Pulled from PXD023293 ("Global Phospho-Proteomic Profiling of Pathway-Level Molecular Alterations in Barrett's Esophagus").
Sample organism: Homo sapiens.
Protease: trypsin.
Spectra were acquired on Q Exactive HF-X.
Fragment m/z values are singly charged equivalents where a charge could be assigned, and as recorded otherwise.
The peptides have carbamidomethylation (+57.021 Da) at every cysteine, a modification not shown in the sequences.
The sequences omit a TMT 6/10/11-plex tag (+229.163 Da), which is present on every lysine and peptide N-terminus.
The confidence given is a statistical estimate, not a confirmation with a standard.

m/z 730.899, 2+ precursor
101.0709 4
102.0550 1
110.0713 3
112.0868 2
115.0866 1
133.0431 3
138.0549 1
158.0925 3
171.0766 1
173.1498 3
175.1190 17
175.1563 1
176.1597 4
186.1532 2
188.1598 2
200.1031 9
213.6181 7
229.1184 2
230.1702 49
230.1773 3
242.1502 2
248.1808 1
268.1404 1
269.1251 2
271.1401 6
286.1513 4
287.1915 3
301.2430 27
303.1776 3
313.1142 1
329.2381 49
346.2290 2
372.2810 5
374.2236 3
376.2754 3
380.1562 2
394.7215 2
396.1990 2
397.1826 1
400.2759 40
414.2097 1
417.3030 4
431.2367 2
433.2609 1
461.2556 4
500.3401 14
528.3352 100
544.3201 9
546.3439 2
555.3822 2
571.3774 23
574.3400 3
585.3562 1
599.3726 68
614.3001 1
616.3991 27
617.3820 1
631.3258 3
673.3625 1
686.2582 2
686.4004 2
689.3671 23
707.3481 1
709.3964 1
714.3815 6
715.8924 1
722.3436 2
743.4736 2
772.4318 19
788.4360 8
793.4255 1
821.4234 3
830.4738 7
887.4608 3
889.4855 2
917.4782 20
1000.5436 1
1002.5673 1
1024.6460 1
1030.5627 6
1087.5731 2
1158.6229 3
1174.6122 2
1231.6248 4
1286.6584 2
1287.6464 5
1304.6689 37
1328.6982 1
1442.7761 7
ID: GSSIDVELQQR
How sure: 99%
Calculated monoisotopic mass: 1459.7834 Da
Explained intensity: 28%
Cleavages seen: 10 of 10
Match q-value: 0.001
Taxon: Homo sapiens
Termini: one end was not made by the enzyme
Residues whose order the peaks leave open: none
What each peak is: 101.07: imm. Q, 102.06: imm. E, 112.09: imm. R-17, 158.09: y1-17, 175.12: y1, 230.17: tag ion, 286.15: y2-17, 287.19: b1, 303.18: y2, 346.23: a2, 374.22: b2, 414.21: y3-17, 431.24: y3, 433.26: a3, 461.26: b3, 544.32: y4, 546.34: a4, 574.34: b4, 673.36: y5, 689.37: b5, 772.43: y6, 788.44: b6, 887.46: y7, 889.49: a7, 917.48: b7, 1000.54: y8, 1002.57: a8, 1030.56: b8, 1087.57: y9, 1158.62: b9, 1174.61: y10